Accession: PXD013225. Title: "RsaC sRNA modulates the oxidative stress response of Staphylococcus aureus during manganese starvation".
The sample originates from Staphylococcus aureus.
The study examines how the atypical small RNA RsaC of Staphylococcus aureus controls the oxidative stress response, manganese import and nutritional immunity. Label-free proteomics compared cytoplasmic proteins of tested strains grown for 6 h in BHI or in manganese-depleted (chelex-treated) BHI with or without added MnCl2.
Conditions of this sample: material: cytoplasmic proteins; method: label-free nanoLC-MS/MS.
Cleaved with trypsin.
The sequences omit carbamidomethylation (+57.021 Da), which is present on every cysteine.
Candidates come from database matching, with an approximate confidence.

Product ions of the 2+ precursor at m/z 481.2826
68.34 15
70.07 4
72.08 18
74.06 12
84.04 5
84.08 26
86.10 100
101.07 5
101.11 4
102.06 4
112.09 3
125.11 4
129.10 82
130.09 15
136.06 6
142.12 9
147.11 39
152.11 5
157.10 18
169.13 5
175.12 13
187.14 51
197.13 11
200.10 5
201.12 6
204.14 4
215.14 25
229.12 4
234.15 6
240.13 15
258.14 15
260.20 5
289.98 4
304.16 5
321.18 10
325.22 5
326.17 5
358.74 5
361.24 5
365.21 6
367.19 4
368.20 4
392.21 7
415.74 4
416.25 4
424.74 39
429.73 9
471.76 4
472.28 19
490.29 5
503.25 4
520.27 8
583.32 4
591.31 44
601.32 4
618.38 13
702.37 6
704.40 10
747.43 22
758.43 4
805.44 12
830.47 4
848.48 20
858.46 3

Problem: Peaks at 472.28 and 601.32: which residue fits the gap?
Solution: The gap equals 129.04 and corresponds to glutamate (E), which has a residue mass of 129.04.

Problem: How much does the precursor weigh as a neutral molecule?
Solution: 960.551 Da, obtained as 2 × (m/z − 1.00728).

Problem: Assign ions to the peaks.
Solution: 74.06 is Imm-T, 84.04 is Imm-E-H2O, 84.08 is Imm-K-NH3, 86.10 is Imm-L/I, 101.11 is Imm-K, 102.06 is Imm-E, 129.10 is y1-H2O, 130.09 is y1-NH3, 147.11 is y1, 187.14 is a2, 197.13 is b2-H2O, 215.14 is b2, 260.20 is y2, 326.17 is b3-H2O, 361.24 is y3, 365.21 is y6-H2O++, 415.74 is y7-H2O++, 424.74 is y7++, 472.28 is b4, 490.29 is y4, 583.32 is b5-H2O, 601.32 is b5, 618.38 is y5, 702.37 is b6, 747.43 is y6, 830.47 is y7-H2O, 848.48 is y7

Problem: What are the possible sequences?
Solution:
* LTEKETLK: near certain, 99%
Probable co-eluting peptide: GVTLAQASSK [z=2] - 157.10 is b2, 234.15 is y2, 258.14 is b3, 321.18 is y3, 392.21 is y4, 520.27 is y5, 591.31 is y6, 704.40 is y7, 805.44 is y8